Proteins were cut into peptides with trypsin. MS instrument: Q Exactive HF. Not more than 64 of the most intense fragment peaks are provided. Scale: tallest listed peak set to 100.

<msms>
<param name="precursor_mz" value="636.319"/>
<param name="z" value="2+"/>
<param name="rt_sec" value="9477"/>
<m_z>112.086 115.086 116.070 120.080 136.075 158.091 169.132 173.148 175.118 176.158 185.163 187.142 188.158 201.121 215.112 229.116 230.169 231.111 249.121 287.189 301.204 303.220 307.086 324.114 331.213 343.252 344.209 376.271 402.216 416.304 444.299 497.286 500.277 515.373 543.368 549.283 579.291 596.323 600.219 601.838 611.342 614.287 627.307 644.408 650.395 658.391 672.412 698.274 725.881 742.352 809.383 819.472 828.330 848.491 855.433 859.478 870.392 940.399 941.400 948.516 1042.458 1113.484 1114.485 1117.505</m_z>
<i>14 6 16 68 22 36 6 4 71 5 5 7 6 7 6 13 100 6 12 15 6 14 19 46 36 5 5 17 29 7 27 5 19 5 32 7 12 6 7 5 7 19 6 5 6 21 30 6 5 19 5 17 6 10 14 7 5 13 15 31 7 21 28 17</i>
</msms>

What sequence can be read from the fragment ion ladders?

The neutral mass is 1270.623 Da for the 2+ precursor at m/z 636.319.

y ladder, read from the C-terminal end, beginning with water plus a proton (19.018):
y1 175.118: +156.100 = R
y2 324.114: +148.996 = C(+45.99)
y4 600.219: +276.105 = a gap that fits E + F (order open)
y6 828.330: +228.111 = a gap that fits D + L/I, or E + V, or M + P (order open)
y7 941.400: +113.070 = L/I
Intact peptide (MH+) less the final y ion: 330.23 = T with the terminal +229.16

For the b series, read from the N-terminus and start from a proton (1.007):
b1 331.213: +330.206 = T with the terminal +229.16
b2 444.299: +113.086 = L/I
b3 543.368: +99.069 = V
b4 672.412: +129.044 = E
b5 819.472: +147.060 = F
b6 948.516: +129.044 = E
Taking water and the last b ion from MH+ leaves 305.10 = a gap that fits C(+45.99) + R (order open)

The spectrum matches [TMT6plex]-TIVEFEC[Methylthio]R, whose calculated mass is 1270.625 Da. These steps cannot tell L from I.

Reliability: 0.99
Marked peaks: immonium R-NH3 112.086 | immonium F 120.080 | y_1-NH3 158.091 | y_1 175.118 | internal VE-CO 201.121 | internal VE 229.116 | intact tag 230.169 | a_1 303.220 | y_2-NH3 307.086 | y_2 324.114 | b_1 331.213 | a_2 416.304 | b_2 444.299 | a_3 515.373 | b_3 543.368 | y_4 600.219 | precursor-H2O 2+ 627.307 | a_4 644.408 | b_4 672.412 | b_5 819.472 | y_6 828.330 | y_7 941.400 | b_6 948.516